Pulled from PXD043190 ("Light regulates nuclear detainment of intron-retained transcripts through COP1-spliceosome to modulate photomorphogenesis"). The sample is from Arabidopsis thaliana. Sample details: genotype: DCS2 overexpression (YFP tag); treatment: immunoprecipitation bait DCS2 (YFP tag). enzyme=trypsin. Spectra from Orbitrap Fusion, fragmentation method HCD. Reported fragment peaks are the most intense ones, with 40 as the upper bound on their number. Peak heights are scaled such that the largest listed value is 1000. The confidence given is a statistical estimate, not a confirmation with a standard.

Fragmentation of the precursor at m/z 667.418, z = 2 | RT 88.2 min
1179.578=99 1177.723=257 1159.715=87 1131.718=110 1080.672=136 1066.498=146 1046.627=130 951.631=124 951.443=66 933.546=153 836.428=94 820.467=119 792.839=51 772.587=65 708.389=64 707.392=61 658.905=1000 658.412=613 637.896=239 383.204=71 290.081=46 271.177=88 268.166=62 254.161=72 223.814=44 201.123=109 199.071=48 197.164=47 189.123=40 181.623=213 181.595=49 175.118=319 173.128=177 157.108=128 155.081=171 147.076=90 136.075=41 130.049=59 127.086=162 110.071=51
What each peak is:
mz,ion
127.086,internal-PG-CO
155.081,internal-PG
157.108,y(1)-H2O
175.118,y(1)
254.161,b(2)
268.166,internal-AVP
271.177,y(2)-NH3
383.204,b(3)
658.412,precursor-H2O^2
658.905,precursor-NH3^2
820.467,b(8)
933.546,b(9)
951.631,y(9)
1046.627,b(10)
1080.672,y(10)
1131.718,a(11)
1159.715,b(11)
1177.723,y(11)
Possible peptides:
- RPELAVPGLLLR | 0.99
Modified residues: none
Chemical formula: C61H108N18O15
Explained intensity: 67%
Cleavages seen: 7 of 11
Stretches of unproven order: L4-G8